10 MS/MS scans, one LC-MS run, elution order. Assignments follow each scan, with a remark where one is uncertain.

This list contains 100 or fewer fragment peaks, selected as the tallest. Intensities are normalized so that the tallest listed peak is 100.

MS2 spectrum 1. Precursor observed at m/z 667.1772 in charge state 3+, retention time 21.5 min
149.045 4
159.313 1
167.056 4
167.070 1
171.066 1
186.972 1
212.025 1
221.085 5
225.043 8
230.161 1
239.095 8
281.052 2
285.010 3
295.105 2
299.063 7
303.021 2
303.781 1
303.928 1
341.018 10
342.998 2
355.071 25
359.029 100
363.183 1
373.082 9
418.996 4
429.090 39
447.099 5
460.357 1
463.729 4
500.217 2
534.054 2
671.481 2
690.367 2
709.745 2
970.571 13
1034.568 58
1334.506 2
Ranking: unassigned

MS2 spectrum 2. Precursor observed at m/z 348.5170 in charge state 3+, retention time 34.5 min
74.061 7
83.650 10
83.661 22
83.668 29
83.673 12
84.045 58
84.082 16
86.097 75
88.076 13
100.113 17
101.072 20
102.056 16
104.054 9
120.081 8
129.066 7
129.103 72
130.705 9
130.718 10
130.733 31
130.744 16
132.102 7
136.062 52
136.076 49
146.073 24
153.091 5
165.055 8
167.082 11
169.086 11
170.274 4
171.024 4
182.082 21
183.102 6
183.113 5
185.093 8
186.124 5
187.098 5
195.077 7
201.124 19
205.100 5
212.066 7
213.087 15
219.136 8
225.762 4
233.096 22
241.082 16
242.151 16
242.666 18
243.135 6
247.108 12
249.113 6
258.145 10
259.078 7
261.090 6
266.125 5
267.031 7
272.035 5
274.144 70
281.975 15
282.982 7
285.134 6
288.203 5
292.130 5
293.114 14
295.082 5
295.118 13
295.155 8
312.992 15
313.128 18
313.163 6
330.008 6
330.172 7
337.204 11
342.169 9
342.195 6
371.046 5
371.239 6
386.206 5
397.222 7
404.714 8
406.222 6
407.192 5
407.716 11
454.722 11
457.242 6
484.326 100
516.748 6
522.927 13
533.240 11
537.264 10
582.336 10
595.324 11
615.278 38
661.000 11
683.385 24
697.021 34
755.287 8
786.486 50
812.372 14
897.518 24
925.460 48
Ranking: no confident match

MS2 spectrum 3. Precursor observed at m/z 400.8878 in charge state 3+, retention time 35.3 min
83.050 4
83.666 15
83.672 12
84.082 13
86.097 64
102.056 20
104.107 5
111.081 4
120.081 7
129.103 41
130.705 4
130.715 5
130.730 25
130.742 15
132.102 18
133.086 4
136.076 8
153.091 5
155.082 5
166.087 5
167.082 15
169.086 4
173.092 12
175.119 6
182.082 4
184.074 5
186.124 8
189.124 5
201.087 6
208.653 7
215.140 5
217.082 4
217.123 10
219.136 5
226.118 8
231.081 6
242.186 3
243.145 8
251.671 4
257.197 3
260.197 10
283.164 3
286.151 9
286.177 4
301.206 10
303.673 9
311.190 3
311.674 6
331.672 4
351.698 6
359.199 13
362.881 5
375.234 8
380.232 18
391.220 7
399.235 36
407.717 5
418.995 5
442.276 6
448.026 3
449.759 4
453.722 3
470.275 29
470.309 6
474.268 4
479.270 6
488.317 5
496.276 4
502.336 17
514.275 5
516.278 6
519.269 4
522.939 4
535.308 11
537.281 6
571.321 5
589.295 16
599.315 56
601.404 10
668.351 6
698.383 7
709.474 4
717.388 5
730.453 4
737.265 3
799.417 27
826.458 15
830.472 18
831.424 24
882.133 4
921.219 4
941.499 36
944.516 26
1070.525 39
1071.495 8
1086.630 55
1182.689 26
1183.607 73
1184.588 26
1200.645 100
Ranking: not identified

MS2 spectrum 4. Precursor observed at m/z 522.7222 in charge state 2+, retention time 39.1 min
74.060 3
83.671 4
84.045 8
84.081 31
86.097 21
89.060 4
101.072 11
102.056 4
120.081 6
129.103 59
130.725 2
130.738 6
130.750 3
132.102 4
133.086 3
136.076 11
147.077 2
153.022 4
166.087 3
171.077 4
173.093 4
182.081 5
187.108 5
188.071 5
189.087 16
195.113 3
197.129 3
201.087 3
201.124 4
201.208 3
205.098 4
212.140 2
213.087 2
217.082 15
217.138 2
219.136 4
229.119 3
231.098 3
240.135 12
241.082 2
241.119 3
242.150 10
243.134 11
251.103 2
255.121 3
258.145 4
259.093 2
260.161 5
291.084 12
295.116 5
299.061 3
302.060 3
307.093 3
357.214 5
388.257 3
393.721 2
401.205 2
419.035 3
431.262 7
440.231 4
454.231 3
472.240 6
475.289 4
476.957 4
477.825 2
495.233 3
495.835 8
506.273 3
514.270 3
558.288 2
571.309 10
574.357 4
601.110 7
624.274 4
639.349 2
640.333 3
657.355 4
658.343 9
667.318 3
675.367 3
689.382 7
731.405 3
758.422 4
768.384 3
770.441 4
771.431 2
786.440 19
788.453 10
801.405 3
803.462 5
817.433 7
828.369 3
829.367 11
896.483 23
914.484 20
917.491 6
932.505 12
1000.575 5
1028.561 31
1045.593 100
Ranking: no reliable match
Several fragments fit a peptide of similar m/z: KEVDVSKQL [z=2] - y1 = 132.10, b2 = 258.15, y2 = 260.16, b3 = 357.21, y3 = 388.26, b4 = 472.24, y4 = 475.29, b5 = 571.31, y5 = 574.36, b6 = 658.34, y6 = 689.38, b7 = 786.44, y7 = 788.45, y8 = 917.49

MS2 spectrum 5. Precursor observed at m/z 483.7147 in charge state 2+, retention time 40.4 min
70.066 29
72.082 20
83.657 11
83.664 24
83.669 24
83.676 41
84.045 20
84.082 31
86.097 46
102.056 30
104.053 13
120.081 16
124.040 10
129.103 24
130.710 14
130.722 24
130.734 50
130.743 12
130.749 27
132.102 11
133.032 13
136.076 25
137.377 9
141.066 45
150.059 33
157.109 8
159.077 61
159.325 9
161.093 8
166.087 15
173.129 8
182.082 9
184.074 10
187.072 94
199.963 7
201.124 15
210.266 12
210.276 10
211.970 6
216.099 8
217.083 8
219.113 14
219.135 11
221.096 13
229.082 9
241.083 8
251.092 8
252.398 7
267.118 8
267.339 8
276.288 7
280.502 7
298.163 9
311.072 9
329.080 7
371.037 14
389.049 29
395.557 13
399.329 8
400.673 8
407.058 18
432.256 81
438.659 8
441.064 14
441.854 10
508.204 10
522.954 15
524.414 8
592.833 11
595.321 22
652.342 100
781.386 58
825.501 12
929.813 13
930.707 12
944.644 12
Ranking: no peptide assigned

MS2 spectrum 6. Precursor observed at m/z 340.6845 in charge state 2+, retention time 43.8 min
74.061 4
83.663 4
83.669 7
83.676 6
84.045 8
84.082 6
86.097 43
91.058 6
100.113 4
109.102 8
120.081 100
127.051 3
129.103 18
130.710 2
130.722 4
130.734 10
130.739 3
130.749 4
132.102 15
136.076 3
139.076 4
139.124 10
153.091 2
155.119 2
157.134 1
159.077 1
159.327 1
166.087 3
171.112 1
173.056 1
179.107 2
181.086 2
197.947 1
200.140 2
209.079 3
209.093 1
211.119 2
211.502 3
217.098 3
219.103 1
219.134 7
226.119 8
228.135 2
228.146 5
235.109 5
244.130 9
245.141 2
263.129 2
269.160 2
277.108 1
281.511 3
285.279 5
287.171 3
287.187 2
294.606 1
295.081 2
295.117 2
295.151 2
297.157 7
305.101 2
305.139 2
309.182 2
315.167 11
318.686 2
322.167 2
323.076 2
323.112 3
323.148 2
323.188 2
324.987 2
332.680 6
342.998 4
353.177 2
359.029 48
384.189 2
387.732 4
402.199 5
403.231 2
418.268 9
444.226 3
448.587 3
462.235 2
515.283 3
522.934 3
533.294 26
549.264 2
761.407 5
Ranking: not identified

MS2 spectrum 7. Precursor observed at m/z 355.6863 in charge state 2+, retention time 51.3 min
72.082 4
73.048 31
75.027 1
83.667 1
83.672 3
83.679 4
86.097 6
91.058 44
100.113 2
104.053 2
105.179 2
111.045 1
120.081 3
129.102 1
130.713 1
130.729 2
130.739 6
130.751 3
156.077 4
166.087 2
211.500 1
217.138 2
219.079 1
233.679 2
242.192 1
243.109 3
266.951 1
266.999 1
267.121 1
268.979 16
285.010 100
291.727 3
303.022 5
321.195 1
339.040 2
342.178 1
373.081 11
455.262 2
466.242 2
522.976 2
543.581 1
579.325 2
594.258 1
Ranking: no reliable match

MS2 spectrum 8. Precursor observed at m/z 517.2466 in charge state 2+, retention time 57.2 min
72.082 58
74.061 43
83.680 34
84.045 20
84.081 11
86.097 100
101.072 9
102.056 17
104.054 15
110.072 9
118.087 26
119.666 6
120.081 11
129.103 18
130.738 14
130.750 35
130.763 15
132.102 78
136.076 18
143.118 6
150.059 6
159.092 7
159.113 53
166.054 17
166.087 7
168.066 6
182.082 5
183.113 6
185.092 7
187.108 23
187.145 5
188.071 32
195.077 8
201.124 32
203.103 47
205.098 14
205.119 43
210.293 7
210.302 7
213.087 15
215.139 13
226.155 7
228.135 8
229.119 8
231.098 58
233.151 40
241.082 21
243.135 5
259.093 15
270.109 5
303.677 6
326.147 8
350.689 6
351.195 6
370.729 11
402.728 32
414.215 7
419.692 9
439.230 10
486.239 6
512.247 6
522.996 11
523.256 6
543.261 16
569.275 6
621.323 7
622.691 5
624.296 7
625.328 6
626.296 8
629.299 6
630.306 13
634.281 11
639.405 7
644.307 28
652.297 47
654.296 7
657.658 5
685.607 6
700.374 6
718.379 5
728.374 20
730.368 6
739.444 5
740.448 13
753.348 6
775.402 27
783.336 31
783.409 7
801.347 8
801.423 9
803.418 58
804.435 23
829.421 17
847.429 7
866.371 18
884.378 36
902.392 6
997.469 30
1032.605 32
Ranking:
1. EEGPKEMTL, probability 90%
Mods: none
Cleavages seen: 5 of 8
Order not fixed by the main ion series: K5-M7
Peak annotations: y1 = 132.10, y2 = 233.15, y5 = 621.32, y6 = 718.38, y7 = 775.40, b2 = 259.09, b7 = 801.35, b8 = 902.39, y2-18 = 215.14, y6-18 = 700.37, y6-18^2+ = 350.69, b2-18 = 241.08, b5-18 = 523.26, b6-18 = 652.30, b7-18 = 783.34, b8-18 = 884.38, a1 = 102.06, a2 = 231.10, int(PKEM) = 486.24, imm. T = 74.06, imm. E-18 = 84.05, imm. K-17 = 84.08, imm. L/I = 86.10, imm. M = 104.05

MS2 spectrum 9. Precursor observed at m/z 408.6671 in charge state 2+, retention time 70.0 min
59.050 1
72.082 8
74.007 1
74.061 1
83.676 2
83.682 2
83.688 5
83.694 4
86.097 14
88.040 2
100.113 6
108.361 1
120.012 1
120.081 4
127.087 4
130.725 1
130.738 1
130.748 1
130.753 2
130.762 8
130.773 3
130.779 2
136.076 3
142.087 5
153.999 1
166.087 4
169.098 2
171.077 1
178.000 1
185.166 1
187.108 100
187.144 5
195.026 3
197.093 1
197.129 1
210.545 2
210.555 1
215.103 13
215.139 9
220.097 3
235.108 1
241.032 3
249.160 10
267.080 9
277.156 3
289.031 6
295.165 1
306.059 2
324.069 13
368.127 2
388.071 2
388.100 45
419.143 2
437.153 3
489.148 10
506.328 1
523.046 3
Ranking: unidentified

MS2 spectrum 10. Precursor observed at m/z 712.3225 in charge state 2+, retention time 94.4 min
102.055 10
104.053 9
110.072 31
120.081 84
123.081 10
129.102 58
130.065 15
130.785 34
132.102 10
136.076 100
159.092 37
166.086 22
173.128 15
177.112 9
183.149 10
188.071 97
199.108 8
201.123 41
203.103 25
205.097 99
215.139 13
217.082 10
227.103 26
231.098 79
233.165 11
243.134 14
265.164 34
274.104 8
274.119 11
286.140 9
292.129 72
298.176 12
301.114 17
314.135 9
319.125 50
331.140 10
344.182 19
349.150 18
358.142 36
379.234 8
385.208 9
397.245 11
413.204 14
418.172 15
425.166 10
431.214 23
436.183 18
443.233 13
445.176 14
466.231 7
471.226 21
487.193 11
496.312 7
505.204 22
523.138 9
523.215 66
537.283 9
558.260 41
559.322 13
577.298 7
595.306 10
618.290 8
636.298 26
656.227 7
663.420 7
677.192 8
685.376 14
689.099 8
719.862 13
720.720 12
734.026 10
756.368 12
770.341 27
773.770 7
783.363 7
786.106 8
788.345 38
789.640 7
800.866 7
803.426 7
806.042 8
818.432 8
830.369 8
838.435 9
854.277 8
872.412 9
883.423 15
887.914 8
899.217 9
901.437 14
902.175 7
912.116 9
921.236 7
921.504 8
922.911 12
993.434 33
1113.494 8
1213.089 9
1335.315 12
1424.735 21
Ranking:
1. TELSPEMISSGSW, probability 99%
Mods: none
Cleavages seen: 9 of 12
Order not fixed by the main ion series: T1-E2, P5-M7
Peak annotations: y1 = 205.10, y2 = 292.13, y3 = 349.15, y4 = 436.18, y5 = 523.22, y6 = 636.30, y9 = 993.43, b2 = 231.10, b3 = 344.18, b4 = 431.21, b7 = 788.35, b8 = 901.44, y2-18 = 274.12, y3-18 = 331.14, y4-18 = 418.17, y5-18 = 505.20, y6-18 = 618.29, b4-18 = 413.20, b7-18 = 770.34, b8-18 = 883.42, a2 = 203.10, int(LSP) = 298.18, int(SPE) = 314.14, int(SSGS) = 319.13, int(PEM) = 358.14, int(SPEM) = 445.18, int(PEMI) = 471.23, int(PEMIS) = 558.26, imm. E = 102.06, imm. M = 104.05, imm. W = 159.09

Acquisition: Sampled organism(s): Homo sapiens. About 98 million thawed leukemic blasts were snap-frozen. MHC class I peptides were immunopurified and analysed by label-free LC-MS/MS on a Q Exactive HF, mostly in two technical replicates per sample. The sample: material: xenograft tumor from NSG mouse; clinical group: acute myeloid leukemia; extract: MHC class I peptides. No enzymatic digestion preceded the measurement of these peptides. For these measurements the instrument was Q Exactive HF.